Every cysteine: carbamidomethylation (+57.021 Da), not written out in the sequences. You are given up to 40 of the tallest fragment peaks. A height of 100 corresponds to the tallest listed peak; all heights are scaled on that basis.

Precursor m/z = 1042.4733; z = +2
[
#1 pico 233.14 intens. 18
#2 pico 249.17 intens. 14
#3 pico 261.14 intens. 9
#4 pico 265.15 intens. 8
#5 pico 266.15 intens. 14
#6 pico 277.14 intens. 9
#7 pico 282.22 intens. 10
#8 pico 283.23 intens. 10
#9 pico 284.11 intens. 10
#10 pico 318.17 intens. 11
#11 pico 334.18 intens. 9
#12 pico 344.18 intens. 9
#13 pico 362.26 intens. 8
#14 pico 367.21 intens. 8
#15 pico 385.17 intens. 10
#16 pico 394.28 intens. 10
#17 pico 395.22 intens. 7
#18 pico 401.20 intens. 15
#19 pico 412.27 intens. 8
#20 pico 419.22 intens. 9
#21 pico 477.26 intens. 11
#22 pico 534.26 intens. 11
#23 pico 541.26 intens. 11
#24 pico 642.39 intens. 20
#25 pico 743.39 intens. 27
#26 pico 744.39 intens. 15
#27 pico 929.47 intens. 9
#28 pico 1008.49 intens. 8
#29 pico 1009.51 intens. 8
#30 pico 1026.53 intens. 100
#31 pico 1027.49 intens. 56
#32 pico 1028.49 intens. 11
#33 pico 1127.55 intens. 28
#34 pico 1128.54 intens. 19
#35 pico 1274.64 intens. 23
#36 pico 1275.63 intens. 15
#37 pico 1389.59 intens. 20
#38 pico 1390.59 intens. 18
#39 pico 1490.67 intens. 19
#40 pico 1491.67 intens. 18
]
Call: FEGPYTDFTPWTTEEQK(+8)
Estimated probability: 99%
Also possible: none in contention
Monoisotopic mass: 2082.9302 Da; Precursor error: +0.9 ppm; Share of listed intensity explained: 75%; Bond coverage: 13 of 16; Observed mass: 2082.932 Da
Peak identities: y8 = 1026.53, y8 iso1 = 1027.49, y9 = 1127.55, y6 = 743.39, y10 = 1274.64, y5 = 642.39, y11 = 1389.59, y12 = 1490.67, y9 iso1 = 1128.54, y12 iso1 = 1491.67, y11 iso1 = 1390.59, y6 iso1 = 744.39, y10 iso1 = 1275.63, y2-NH3 = 266.15, a2 = 249.17, y4 = 541.26, y3-H2O = 394.28, y2 = 283.23, b2 = 277.14, b3 = 334.18, y7 = 929.47, y8-H2O = 1008.49, y3 = 412.27, y2-H2O = 265.15

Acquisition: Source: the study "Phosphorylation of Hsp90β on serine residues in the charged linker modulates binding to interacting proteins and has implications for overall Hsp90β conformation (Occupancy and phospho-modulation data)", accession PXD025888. Sample from Homo sapiens. Data were collected on Orbitrap Fusion. Fragment tolerance: 0.5 m/z.